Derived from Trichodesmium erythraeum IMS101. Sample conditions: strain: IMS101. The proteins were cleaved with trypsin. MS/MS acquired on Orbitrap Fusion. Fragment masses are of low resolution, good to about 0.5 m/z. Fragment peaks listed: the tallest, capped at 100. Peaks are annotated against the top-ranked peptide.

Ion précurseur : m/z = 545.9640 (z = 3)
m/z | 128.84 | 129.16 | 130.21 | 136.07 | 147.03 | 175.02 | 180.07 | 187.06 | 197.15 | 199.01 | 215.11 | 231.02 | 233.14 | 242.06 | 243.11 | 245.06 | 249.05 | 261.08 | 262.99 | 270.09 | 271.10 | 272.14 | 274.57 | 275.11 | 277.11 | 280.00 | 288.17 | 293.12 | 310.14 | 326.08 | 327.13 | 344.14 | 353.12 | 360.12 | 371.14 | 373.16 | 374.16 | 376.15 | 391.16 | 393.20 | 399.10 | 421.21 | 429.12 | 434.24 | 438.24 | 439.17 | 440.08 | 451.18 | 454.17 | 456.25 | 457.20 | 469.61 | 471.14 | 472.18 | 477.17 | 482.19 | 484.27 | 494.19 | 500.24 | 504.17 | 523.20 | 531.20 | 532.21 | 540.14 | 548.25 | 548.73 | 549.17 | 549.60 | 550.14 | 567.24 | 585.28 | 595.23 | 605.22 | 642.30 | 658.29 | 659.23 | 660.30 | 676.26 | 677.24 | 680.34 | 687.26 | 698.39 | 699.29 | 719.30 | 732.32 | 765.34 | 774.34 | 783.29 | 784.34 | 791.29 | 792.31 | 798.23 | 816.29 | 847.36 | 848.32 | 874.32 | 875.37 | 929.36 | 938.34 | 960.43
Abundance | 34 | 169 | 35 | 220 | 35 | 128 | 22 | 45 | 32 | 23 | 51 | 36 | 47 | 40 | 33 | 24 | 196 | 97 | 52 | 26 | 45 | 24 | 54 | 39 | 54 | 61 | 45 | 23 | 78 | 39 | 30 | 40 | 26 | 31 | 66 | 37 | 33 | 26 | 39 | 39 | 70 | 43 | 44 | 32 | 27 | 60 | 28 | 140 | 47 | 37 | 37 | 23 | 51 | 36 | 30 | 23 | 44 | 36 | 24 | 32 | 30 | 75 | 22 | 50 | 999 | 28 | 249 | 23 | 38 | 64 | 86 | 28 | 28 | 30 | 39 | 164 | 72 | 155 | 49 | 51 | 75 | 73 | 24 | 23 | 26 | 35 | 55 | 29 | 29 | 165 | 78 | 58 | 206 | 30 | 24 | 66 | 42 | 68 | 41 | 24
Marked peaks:
* 175.02 = y1 +R
* 288.17 = y2 +I
* 451.18 = y3 +Y
* 548.25 = y4 +P
* 676.26 = y5 +Q
* 791.29 = y6 +D
* 938.34 = y7 +M[Oxidation]
* 242.06 = b2 +LK
* 371.14 = b3 +E
* 484.27 = b4 +L
* 585.28 = b5 +T
* 698.39 = b6 +L
* 960.43 = b8 +M[Oxidation]D
* 659.23 = y5-17
* 136.07 = Imm-Y
* 660.30 = y5-17+i
* 677.24 = y5+i
* 699.29 = b6+i
* 792.31 = y6+i
Interpretation: LKELTLM[Oxidation]DQPYIR
Confidence in the match: confident, 99%
PTMs: oxidation on M7
Elemental formula: C73H122N18O22S
Calculated mass: 1634.8702 Da
Precursor mass error: -0.0 ppm
Share of listed intensity explained: 40%
Neutral mass: 1634.870 Da